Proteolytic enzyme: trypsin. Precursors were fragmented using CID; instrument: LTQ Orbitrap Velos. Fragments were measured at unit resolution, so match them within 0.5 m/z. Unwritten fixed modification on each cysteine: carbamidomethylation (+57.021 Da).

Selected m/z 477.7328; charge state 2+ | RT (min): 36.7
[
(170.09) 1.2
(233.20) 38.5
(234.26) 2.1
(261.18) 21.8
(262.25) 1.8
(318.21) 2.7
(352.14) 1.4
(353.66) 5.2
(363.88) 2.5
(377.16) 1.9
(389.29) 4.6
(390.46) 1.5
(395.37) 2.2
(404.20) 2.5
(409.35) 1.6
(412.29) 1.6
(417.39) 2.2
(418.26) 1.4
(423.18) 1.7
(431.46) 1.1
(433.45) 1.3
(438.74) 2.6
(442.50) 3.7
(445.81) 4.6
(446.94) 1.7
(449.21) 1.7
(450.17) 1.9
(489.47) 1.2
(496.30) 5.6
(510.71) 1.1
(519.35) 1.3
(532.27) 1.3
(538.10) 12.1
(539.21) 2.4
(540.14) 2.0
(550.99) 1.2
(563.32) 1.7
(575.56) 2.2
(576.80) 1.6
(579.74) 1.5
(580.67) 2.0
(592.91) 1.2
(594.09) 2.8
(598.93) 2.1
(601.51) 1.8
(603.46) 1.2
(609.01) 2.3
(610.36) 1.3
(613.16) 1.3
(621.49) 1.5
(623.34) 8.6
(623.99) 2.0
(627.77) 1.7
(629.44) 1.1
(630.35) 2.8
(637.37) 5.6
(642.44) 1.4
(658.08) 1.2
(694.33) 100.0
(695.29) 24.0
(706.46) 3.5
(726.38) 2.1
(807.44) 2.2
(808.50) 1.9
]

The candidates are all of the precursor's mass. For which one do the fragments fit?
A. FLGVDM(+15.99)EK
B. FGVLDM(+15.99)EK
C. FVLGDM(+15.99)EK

(A)
A count of matched b and y ions gives 11 for A, 7 for B and 7 for C.

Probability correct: 99%
Assigned peaks: 538.10 y_4; 637.37 y_5; 694.33 y_6; 807.44 y_7; 404.20 y_7²⁺; 261.18 b_2; 318.21 b_3; 417.39 b_4; 233.20 a_2; 389.29 a_4; 539.21 y_4 M+1; 695.29 y_6 M+1